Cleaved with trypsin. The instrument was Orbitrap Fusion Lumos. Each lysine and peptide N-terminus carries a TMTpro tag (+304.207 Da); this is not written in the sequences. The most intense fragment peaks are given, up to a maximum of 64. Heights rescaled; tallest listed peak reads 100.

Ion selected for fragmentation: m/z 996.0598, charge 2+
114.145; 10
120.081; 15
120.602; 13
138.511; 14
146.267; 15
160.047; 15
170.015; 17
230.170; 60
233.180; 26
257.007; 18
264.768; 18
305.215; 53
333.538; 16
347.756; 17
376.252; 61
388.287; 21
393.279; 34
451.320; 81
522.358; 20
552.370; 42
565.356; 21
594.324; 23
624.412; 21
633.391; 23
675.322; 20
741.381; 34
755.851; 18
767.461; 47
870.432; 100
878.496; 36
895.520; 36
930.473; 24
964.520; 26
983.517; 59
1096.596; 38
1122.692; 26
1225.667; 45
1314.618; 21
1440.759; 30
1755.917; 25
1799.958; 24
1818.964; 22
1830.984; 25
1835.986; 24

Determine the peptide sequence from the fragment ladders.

The precursor is at m/z 996.0598, its charge is 2+, and its neutral mass is 1990.105 Da.

y ions read from the C-terminal end; the starting point is water plus a proton (19.018):
y1 451.320: +432.302 = K(+304.21)
y2 552.370: +101.050 = T
y 767.461: +215.091 = a gap that may be N + T, or Q + S (this step gives no order)
y 895.520: +128.059 = Q
From: last y ion; to: whole peptide (MH+); difference: 1095.59 = unidentified residues

b ions read from the N-terminal end; the starting point is a proton (1.007):
b1 376.252: +375.245 = A with the terminal +304.21
b 594.324: +218.072 = a gap that may be A + M(+15.99), or M + S (this step gives no order)
b 741.381: +147.057 = F
b 870.432: +129.051 = E
b 983.517: +113.085 = L/I
b 1096.596: +113.079 = L/I

Putting the steps together: A(218.072 Da)FELLQ(215.091 Da)TK. This is not a full sequence. L = Leu or Ile.

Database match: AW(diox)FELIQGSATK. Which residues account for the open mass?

- W(diox): calculated 218.069, observed 218.072
- GSA: calculated 215.091, observed 215.091
Calculated mass 1990.102 Da; observed 1990.105 Da.

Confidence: 90%
Identified fragments:
y_1 451.320
y_2 552.370
y_5 767.461
y_6 895.520
b_1 376.252
b_2 594.324
b_3 741.381
b_4 870.432
b_5 983.517
b_6 1096.596
y_6-NH3 878.496
Imm-F 120.081
whole tag 305.215